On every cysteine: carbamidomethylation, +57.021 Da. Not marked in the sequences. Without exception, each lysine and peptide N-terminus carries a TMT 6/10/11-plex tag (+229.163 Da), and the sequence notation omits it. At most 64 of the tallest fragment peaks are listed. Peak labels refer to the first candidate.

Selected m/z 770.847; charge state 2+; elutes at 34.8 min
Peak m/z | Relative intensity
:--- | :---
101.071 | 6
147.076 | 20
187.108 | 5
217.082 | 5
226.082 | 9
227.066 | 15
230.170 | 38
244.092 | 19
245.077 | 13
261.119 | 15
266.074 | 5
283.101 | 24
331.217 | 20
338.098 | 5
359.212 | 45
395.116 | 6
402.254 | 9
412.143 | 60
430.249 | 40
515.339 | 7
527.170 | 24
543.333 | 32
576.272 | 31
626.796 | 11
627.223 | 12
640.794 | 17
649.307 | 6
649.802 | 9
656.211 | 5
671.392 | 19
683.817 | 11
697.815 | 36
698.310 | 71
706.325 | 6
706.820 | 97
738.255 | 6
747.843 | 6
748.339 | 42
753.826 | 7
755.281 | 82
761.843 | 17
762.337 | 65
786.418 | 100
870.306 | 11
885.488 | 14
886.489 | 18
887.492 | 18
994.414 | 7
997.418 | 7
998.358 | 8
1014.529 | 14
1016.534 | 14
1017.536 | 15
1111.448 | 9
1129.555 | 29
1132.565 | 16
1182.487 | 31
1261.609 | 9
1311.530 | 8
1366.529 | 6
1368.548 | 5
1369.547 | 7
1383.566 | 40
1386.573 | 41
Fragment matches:
y1 +Q: 147.076
y2 +N: 261.119
y3 +E[+21.9819]: 412.143
y4 +D: 527.170
y5 +E: 656.211
y6 +V: 755.281
y7 +D: 870.306
y8 +Q: 998.358
y9 +L: 1111.448
y10 +A: 1182.487
b1 +E: 359.212
b2 +A: 430.249
b3 +L: 543.333
b4 +Q: 671.392
b5 +D: 786.418
b6 +V: 885.488
b7 +E: 1014.529
b8 +D: 1129.555
y2-NH3: 244.092
y3-NH3: 395.116
y6-NH3: 738.255
a1: 331.217
a2: 402.254
a3: 515.339
precursor-H2O 2+: 761.843
precursor-NH3 2+: 762.337
int ED-CO: 217.082
int ED-H2O: 227.066
int ED: 245.077
int E[+21.9819]N: 266.074
immonium Q: 101.071
tag ion: 230.170
Possible identities:
1) EALQDVEDENQ and a sodium ion in place of a proton (+21.982 Da), position not fixed by the fragments | 90%
From protein: 14-3-3 protein epsilon (YWHAE, P62258); Species: Homo sapiens; Observed mass: 1539.679 Da

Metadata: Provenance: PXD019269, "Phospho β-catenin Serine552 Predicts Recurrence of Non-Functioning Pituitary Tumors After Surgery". The sample was sourced from Homo sapiens. The protease here was trypsin. Setup: LTQ Orbitrap, HCD.